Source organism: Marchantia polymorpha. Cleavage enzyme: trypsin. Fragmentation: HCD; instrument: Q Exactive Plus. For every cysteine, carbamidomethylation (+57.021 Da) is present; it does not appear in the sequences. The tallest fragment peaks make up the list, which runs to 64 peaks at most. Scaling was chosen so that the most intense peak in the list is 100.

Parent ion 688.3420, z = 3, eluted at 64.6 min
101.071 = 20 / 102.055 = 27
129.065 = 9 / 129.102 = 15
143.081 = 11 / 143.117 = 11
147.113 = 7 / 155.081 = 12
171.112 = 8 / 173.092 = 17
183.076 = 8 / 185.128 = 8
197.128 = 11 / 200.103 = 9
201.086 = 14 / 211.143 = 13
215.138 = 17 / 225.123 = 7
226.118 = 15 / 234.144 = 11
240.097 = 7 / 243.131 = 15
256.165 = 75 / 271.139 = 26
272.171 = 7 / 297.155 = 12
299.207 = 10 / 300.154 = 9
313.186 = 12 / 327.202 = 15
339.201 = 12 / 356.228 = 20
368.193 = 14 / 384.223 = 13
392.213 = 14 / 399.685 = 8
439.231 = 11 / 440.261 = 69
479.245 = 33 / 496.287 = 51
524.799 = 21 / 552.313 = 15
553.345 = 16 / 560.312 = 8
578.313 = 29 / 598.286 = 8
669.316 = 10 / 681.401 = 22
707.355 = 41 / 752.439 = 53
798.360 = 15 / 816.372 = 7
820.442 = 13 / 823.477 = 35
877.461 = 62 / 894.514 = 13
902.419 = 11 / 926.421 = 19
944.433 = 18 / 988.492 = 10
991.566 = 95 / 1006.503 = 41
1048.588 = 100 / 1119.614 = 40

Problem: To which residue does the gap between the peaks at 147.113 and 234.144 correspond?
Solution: Gap 87.031: serine (S), residue mass 87.032.

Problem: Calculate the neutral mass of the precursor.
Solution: The value is 2062.004 Da, the product of (m/z − 1.00728) and 3.

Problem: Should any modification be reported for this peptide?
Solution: No modification to report.

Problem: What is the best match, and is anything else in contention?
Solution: EAADKTAEQLEGLEVSSASK
How sure: near certain, 99%
Alternatives: none

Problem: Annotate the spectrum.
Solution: 101.07 -> imm Q, 102.06 -> a1, 129.10 -> y1-H2O, 147.11 -> y1, 173.09 -> a2, 183.08 -> b2-H2O, 201.09 -> b2, 234.14 -> y2, 300.15 -> int. LEG, 392.21 -> y4, 399.69 -> b8-H2O²⁺, 439.23 -> y9²⁺, 479.25 -> y5, 578.31 -> y6, 598.29 -> b6-H2O, 669.32 -> b7-H2O, 707.36 -> y7, 798.36 -> b8-H2O, 816.37 -> b8, 820.44 -> y8, 877.46 -> y9, 926.42 -> b9-H2O, 944.43 -> b9, 988.49 -> y10-H2O, 1006.50 -> y10
Likely interfering peptide: AALAGPAAAQIPAPR (2+), giving 143.08 -> b2, 256.17 -> b3, 272.17 -> y2, 327.20 -> b4, 384.22 -> b5, 440.26 -> y4, 552.31 -> b7, 553.35 -> y5, 681.40 -> y6, 752.44 -> y7, 823.48 -> y8, 894.51 -> y9, 991.57 -> y10, 1048.59 -> y11